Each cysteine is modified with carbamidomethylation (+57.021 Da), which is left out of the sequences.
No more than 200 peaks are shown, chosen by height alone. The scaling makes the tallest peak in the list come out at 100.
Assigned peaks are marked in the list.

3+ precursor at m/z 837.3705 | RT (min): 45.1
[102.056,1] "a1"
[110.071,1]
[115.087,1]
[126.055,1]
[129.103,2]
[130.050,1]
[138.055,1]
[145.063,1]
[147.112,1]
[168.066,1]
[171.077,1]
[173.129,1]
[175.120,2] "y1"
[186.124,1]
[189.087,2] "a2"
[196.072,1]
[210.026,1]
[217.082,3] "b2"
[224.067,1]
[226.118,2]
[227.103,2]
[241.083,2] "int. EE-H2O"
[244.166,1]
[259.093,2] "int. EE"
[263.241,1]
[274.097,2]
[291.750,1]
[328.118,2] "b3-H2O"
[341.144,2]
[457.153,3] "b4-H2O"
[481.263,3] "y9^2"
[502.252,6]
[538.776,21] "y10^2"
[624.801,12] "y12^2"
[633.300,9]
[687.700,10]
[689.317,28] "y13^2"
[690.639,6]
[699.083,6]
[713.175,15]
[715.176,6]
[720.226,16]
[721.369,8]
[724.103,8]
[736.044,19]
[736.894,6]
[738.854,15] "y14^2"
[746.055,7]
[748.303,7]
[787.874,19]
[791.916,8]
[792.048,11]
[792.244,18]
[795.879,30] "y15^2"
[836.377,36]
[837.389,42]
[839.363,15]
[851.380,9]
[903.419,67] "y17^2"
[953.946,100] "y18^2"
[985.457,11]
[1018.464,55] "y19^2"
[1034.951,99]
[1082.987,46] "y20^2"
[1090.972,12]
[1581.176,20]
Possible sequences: {"ESEEETSQNVEGDDRVSGTASQR": 0.99}
Chemical formula: C96H156N32O47; Monoisotopic mass: 2509.0801 Da; Precursor mass error: +3.8 ppm; Intensity explained: 47%; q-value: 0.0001; Measured neutral mass: 2509.090 Da; Order taken from the database: E1-S2, S7-Q8, G12-D13, R15-Q22

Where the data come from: Species listed for the study: Homo sapiens and Toxoplasma gondii RH. Experimental condition: strain: RH AP2XII-1 mAID / AP2XI-2 mAID; material: infected human foreskin fibroblast cells; genotype: AP2XII-1 and AP2XI-2 conditional double knockdown (auxin-inducible degron); treatment: indole-3-acetic acid (AP2 depletion); time: 48 h; medium: DMEM with 10% fetal bovine serum. The proteins were cleaved with trypsin. These spectra were measured on Q Exactive HF.